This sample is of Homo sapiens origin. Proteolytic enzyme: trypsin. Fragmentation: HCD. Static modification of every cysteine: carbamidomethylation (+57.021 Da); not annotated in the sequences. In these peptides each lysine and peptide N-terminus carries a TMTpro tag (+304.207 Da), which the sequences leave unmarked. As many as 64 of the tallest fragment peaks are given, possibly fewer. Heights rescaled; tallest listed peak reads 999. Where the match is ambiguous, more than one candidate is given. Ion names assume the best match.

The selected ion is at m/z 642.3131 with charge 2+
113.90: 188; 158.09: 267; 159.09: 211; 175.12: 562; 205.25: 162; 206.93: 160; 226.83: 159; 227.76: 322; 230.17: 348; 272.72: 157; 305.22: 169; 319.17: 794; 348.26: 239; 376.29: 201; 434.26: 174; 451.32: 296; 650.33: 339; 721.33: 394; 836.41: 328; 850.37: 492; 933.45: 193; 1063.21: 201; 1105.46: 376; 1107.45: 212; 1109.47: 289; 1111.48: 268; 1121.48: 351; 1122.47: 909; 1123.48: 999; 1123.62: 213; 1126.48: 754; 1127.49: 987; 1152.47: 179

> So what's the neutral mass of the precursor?
M = (m/z − 1.00728) × 2 = 1282.612 Da.

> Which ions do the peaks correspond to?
{"y1-NH3": 158.09, "immonium W": 159.09, "y1": 175.12, "whole tag": 305.22, "y3": 319.17, "b1": 434.26, "b3": 650.33, "y6": 721.33, "b4": 836.41, "y7": 850.37}

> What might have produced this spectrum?
EESWESGR (almost certain, 99%)

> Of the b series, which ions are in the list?
b1, b3 and b4.

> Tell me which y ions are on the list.
y1, y3, y6 and y7.